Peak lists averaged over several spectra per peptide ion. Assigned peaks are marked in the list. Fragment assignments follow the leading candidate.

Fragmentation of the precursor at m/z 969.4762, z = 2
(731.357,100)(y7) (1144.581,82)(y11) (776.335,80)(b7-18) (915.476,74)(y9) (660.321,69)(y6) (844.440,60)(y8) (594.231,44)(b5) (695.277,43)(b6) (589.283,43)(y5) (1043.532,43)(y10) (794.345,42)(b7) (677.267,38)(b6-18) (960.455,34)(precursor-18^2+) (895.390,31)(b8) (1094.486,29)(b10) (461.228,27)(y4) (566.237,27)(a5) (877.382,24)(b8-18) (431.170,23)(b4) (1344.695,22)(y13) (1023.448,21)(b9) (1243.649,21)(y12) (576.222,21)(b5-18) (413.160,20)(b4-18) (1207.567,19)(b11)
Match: AETEYTVTQALAAQEANK - 99%
Chemical formula: C82H132N22O32
Theoretical neutral mass: 1936.9378 Da
Matched intensity: 100%

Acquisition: Sample origin: Zea mays. Fragmentation: CID.